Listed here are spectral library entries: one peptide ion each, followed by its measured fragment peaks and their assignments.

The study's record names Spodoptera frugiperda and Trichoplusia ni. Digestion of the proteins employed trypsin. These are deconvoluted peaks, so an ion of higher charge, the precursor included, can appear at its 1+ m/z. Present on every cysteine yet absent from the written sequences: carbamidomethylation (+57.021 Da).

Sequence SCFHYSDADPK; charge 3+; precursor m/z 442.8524
110.07	70	H immonium
112.08	4	?
115.09	3	?
116.02	4	?
116.07	3	?
120.08	72	F immonium
129.10	82	y1-H2O
130.09	24	y1-NH3
131.08	9	?
133.04	15	C(cam) immonium
136.08	21	Y immonium
138.07	2	?
141.07	2	?
141.10	6	?
147.11	52	y1
155.09	5	?
156.08	2	?
159.08	4	internal-DA-CO
161.04	3	?
166.06	7	?
169.10	3	?
171.11	4	?
175.12	4	?
181.10	3	?
181.13	2	?
185.13	2	?
187.07	6	internal-DA
187.09	3	?
196.01	3	?
199.11	3	?
203.07	3	internal-SD
209.13	5	?
212.12	3	?
213.03	8	?
214.10	3	?
215.08	7	?
220.08	4	a2
221.13	2	?
222.60	5	?
223.16	9	?
226.12	3	?
226.15	26	y2-H2O
227.14	3	y2-NH3
231.15	3	?
232.11	28	?
244.17	100	y2
248.07	9	b2
251.15	14	?
257.14	11	internal-FH-CO
268.11	11	?
285.13	45	internal-FH
298.10	13	?
301.13	9	internal-HY
307.14	29	?
316.11	4	?
328.17	3	?
346.18	2	?
364.18	3	?
376.12	2	?
389.13	2	internal-SDAD
426.20	2	?
427.15	2	?
432.20	4	?
445.16	12	?
448.20	10	internal-FHY
454.26	2	?
503.19	4	internal-HYSD
504.20	6	a4
532.20	9	b4
540.29	2	?
551.26	2	?
552.19	2	?
568.29	2	?
586.30	3	?
591.27	12	?
598.26	9	?
602.31	2	?
608.23	2	internal-CFHY
626.26	6	?
630.31	2	?
635.31	2	?
650.26	6	?
667.27	3	a5
687.36	3	?
689.25	9	?
695.26	4	b5
697.33	2	?
721.29	2	?
733.37	2	?
738.34	6	?
748.38	2	?
782.28	2	b6
795.35	4	y7
810.28	3	?
836.32	3	?
839.39	5	?
879.30	3	b7-H2O
897.32	11	b7
936.44	11	?
996.35	2	?
How sure: 0.99